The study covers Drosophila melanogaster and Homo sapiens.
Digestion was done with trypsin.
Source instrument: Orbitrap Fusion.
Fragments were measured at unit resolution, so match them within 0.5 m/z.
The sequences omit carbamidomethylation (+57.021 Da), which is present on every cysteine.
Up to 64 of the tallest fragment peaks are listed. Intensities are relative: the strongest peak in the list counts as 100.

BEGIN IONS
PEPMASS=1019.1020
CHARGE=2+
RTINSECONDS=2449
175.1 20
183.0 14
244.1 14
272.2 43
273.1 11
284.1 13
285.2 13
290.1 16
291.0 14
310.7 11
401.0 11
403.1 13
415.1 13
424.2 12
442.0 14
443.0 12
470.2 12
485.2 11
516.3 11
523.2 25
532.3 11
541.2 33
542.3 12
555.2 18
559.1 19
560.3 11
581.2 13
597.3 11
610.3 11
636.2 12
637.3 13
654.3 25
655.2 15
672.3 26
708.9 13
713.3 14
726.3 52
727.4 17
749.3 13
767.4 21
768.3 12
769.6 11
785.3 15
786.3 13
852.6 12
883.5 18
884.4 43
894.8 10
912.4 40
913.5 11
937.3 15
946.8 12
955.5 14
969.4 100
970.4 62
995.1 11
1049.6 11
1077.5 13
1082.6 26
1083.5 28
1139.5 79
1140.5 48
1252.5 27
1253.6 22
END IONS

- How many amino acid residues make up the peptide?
  Length: 20 residues.

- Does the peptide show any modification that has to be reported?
  None to report.

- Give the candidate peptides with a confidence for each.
  #1 STIVSAIILGLGGEPILLDR [99%]

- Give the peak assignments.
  [(969.4, "y_9"), (1139.5, "y_11"), (970.4, "y_9 M+1"), (726.3, "y_6"), (1140.5, "y_11 M+1"), (912.4, "y_8"), (541.2, "b_6-H2O"), (1252.5, "y_12"), (1082.6, "y_10"), (672.3, "b_7"), (654.3, "b_7-H2O"), (1253.6, "y_12 M+1"), (767.4, "b_8-H2O"), (175.1, "y_1"), (559.1, "b_6"), (727.4, "y_6 M+1"), (290.1, "y_2"), (785.3, "b_8"), (955.5, "b_10"), (284.1, "b_3-H2O"), (403.1, "y_3"), (470.2, "b_5-H2O"), (542.3, "b_6-H2O M+1"), (768.3, "b_8-H2O M+1"), (913.5, "y_8 M+1"), (516.3, "y_4"), (401.0, "b_4")]

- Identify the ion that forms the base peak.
  The peak at m/z 969.4 comes from y_9, that is, the last 9 residues (GGEPILLDR), charge 1+.

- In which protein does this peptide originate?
  Structural maintenance of chromosomes protein 5 (SMC5, Q7YU66, Drosophila melanogaster), residues 50 to 69.

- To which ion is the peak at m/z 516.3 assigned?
  That peak, m/z 516.3, is y_4: the last 4 residues (LLDR), charge 1+.